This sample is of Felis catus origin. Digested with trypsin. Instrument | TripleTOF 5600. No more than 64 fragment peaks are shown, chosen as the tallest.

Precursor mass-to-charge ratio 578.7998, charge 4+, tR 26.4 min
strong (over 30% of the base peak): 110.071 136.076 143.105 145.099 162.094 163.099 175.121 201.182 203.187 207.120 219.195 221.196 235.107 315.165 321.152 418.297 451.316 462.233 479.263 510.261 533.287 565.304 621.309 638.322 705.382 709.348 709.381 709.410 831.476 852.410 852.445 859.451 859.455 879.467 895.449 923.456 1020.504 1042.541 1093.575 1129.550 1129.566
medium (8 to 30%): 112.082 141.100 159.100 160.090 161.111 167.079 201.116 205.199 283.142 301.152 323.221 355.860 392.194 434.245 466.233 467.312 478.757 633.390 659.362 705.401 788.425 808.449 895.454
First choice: [+304.2054]-REDM[+15.9949]APHIYAVAQTAYR [99%]
Mods: an iTRAQ 8-plex tag on the N-terminus and oxidation on M4
Molecular formula: C94[13C]7H158N29[15N]O30S
Matched intensity: 41%
Protein: Myosin XVIIIA (MYO18A, A0ABI8AK07)
Order taken from the database: R1-D3, H7-I8, A10-A12, T14-Y16
Peak labels:
- y1+ +R, 175.121
- y4+ +TAY, 510.261
- y5+ +Q, 638.322
- y8+ +AVA, 879.467
- y9+ +Y, 1042.541
- b3+ +[+304.2054]-RED, 705.382
- b4+ +M[+15.9949], 852.410
- b5+ +A, 923.456
- b5++, 462.233
- b6+ +P, 1020.504
- y2-NH3+, 321.152
- y3-NH3+, 392.194
- y5-NH3+, 621.309
- b4-CH4SO+, 788.425
- b5-CH4SO+, 859.455
- b7-CH4SO+, 1093.575
- a5+, 895.454
- internal AQT-H2O, 283.142
- internal AQT, 301.152
- imm(H), 110.071
- imm(Y), 136.076